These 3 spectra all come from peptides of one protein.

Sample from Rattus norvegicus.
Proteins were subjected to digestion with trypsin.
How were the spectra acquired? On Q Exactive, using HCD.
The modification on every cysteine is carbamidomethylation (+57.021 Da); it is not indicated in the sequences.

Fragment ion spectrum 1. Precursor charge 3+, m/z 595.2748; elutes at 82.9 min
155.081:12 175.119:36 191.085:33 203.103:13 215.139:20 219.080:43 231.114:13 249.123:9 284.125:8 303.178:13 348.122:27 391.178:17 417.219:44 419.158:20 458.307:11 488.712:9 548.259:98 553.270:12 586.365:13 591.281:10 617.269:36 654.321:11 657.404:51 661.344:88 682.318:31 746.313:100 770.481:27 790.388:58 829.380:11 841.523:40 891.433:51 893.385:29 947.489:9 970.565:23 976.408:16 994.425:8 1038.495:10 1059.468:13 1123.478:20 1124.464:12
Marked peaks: 746.31 -> b6 | 548.26 -> y4 | 661.34 -> y5 | 790.39 -> y6 | 891.43 -> y7 | 417.22 -> y3 | 617.27 -> b5 | 175.12 -> y1 | 682.32 -> b6-CH4SO | 893.39 -> b7 | 1123.48 -> b9 | 391.18 -> b3 | 976.41 -> b8-H2O | 1059.47 -> b9-CH4SO | 231.11 -> internal FT-H2O | 303.18 -> y2 | 553.27 -> b5-CH4SO | 829.38 -> b7-CH4SO | 1038.50 -> y8 | 249.12 -> internal FT | 488.71 -> b8-H2O++ | 994.43 -> b8
Likeliest peptide: RM[+15.9949]SPEEFTEIMNQR
How sure: 99%
Probable second peptide in the scan: M[+15.9949]AEAIAQGLIR, 2+, precursor 594.82. Ions: 219.08 -> b2 | 348.12 -> b3 | 419.16 -> b4 | 458.31 -> y4 | 586.37 -> y5 | 657.40 -> y6 | 841.52 -> y8 | 970.57 -> y9

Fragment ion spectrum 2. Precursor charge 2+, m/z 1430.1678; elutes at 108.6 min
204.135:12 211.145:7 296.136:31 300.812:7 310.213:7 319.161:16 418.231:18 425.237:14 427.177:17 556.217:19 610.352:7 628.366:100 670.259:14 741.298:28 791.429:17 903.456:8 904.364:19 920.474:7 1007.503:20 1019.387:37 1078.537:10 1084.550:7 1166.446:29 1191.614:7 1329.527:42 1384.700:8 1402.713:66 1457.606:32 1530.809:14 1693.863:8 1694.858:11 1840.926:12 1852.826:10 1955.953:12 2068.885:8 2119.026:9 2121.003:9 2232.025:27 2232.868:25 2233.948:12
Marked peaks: 628.37 -> y6 | 1402.71 -> y13 | 1329.53 -> b11 | 1019.39 -> b9 | 1457.61 -> b12 | 296.14 -> b3 | 1166.45 -> b10 | 741.30 -> b7 | 1007.50 -> y9 | 904.36 -> b8 | 556.22 -> b5 | 418.23 -> y4 | 427.18 -> b4 | 791.43 -> y7 | 319.16 -> y3 | 1530.81 -> y14 | 425.24 -> internal PLVD | 670.26 -> b6 | 1955.95 -> y17 | 204.14 -> y2 | 1840.93 -> y16 | 1694.86 -> y15 isotope | 1852.83 -> b16 | 1078.54 -> y10 | 2119.03 -> y18 | 903.46 -> y8-NH3 | 1384.70 -> y13-H2O | 2068.89 -> b18 | 1693.86 -> y15 | 1191.61 -> y11 | 920.47 -> y8 | 211.15 -> internal PL | 310.21 -> internal PLV | 610.35 -> y6-H2O
Likeliest peptide: GTHMENAYDFYKPNLASEYPLVDGK
How sure: 99%

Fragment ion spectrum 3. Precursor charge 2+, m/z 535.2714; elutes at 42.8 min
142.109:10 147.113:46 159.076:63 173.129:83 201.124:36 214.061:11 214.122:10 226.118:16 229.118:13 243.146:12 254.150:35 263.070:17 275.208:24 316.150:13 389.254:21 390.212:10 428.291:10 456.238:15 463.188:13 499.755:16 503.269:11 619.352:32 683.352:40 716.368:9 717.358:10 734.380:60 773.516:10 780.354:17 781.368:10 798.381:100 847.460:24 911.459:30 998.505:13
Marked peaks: 798.38 -> y6 | 173.13 -> internal SL-CO | 159.08 -> b2 | 734.38 -> y6-CH4SO | 147.11 -> y1 | 683.35 -> y5 | 201.12 -> internal SL | 254.15 -> b3-H2O | 619.35 -> y5-CH4SO | 911.46 -> y7 | 275.21 -> y2 | 389.25 -> y3 | 263.07 -> internal DM[+15.9949] | 499.76 -> y8++ | 456.24 -> y7++ | 998.51 -> y8 | 229.12 -> internal LD | 316.15 -> internal SLD | 463.19 -> internal SLDM[+15.9949] | 243.15 -> internal NK | 503.27 -> parent-CH4SO++ | 390.21 -> internal FNK | 781.37 -> y6-NH3
Likeliest peptide: ASLDM[+15.9949]FNKK
How sure: 99%

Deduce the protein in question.
Hydroxymethylglutaryl-CoA synthase, mitochondrial (Hmgcs2, P22791).

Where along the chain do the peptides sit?
GTHMENAYDFYKPNLASEYPLVDGK (232-256), ASLDMFNKK (359-367), RMSPEEFTEIMNQR (454-467).

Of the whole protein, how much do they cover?
Out of 508 residues, 48; that is 9%.